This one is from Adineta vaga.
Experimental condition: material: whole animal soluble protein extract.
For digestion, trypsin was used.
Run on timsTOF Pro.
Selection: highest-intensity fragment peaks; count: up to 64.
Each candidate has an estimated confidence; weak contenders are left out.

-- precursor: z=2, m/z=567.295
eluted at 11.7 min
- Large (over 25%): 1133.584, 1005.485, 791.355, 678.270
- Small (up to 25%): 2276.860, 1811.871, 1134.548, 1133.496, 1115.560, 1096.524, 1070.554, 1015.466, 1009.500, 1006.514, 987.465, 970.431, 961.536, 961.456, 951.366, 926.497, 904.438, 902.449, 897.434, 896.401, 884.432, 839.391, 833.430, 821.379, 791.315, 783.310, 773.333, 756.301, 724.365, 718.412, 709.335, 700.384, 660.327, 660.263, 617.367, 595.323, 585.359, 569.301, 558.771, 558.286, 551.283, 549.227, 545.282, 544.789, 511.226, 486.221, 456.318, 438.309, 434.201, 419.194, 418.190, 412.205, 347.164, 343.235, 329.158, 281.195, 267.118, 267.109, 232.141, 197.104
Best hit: KTILEDSDGR
ID confidence: 0.99
Other candidates: none found
Intensity explained: 64%
Cleavages seen: 8 of 9
Observed mass: 1132.575 Da
Order not fixed by the main ion series: G9-R10
Assigned peaks: y_2 232.141; y_3-H2O 329.158; b_3 343.235; y_3 347.164; y_4 434.201; b_4-H2O 438.309; b_4 456.318; y_5 549.227; prec-H2O++ 558.286; b_5 585.359; y_6-H2O 660.263; y_6 678.270; b_6 700.384; y_7 791.355; b_8-H2O 884.432; b_8 902.449; y_8 904.438; y_9 1005.485; prec 1133.584